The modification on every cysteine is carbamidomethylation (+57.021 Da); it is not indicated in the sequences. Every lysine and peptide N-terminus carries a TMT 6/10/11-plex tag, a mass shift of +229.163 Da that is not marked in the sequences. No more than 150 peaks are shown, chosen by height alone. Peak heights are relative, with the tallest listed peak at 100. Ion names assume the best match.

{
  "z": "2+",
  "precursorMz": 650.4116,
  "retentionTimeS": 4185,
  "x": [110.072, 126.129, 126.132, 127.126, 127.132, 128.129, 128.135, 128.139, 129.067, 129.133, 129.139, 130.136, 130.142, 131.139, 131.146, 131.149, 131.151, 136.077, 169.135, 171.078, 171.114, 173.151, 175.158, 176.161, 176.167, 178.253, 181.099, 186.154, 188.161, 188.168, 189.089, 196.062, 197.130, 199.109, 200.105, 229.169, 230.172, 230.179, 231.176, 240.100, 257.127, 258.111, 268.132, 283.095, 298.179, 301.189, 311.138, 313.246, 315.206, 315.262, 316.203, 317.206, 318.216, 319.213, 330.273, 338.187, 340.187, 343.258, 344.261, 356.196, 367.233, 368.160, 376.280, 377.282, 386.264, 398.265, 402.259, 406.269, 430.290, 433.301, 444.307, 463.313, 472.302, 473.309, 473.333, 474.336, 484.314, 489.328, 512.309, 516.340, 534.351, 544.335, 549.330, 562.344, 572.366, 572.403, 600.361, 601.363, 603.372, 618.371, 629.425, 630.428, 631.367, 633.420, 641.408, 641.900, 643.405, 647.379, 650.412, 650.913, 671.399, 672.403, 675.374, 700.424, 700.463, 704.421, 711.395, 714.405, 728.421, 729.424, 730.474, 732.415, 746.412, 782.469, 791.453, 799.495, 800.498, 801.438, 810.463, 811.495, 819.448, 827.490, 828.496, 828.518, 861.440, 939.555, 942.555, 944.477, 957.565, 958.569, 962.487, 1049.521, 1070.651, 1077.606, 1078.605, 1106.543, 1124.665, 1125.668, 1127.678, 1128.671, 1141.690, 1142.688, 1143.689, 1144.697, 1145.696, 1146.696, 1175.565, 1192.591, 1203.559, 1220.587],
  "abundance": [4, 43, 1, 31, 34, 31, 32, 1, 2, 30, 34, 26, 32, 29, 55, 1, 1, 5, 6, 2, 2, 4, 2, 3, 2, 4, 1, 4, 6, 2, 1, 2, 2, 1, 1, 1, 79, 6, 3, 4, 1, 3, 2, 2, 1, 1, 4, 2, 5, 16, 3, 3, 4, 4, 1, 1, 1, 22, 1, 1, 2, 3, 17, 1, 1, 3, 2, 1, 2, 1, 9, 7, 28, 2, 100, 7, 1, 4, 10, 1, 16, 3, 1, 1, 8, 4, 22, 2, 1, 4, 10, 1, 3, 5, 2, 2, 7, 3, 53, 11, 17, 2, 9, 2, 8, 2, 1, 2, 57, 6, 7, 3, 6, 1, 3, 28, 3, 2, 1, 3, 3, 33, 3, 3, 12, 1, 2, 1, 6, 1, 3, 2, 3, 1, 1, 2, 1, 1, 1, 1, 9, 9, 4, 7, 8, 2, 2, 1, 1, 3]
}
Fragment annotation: 376.280: y(1), 473.333: y(2), 572.403: y(3), 629.425: y(4), 700.463: y(5), 828.518: y(6), 957.565: y(7), 343.258: b(1), 472.302: b(2), 600.361: b(3), 671.399: b(4), 728.421: b(5), 827.490: b(6), 811.495: y(6)-NH3, 711.395: b(5)-NH3, 810.463: b(6)-NH3, 315.262: a(1), 444.307: a(2), 572.366: a(3), 643.405: a(4), 700.424: a(5), 799.495: a(6), 641.408: precursor-H2O^2, 641.900: precursor-NH3^2, 650.412: precursor^2, 129.067: AG internal, 169.135: VP-CO internal, 197.130: VP internal, 200.105: QA internal, 257.127: QAG internal, 258.111: Q(+0.98)Q internal, 356.196: QAGV internal, 230.172: whole tag, 126.129: tag reporter, 126.132: tag reporter, 127.126: tag reporter, 127.132: tag reporter, 128.129: tag reporter, 128.135: tag reporter, 128.139: tag reporter, 129.133: tag reporter, 129.139: tag reporter, 130.136: tag reporter, 130.142: tag reporter, 131.139: tag reporter, 131.146: tag reporter, 131.149: tag reporter, 131.151: tag reporter, 231.176: whole tag iso1, 344.261: b(1) iso1, 377.282: y(1) iso1, 473.309: b(2) iso1, 474.336: y(2) iso1, 601.363: b(3) iso1, 630.428: y(4) iso1, 650.913: precursor^2 iso1, 672.403: b(4) iso1, 729.424: b(5) iso1, 800.498: a(6) iso1, 828.496: b(6) iso1, 958.569: y(7) iso1
Putative peptide: LQ(+0.98)QAGVPK - 0.99
Modified residues: deamidation on Q2
Chemical formula: C53[13C]8H104N12[15N]2O16
Calculated mass: 1298.7964 Da
Intensity explained: 78%
Cleavages seen: 7 of 7
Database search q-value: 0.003
Species: Desulfitobacterium hafniense
Order taken from the database: none

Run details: Source species: Desulfitobacterium hafniense DCB-2. The peptides result from digestion with trypsin. Spectra from Orbitrap Fusion Lumos, fragmentation method HCD.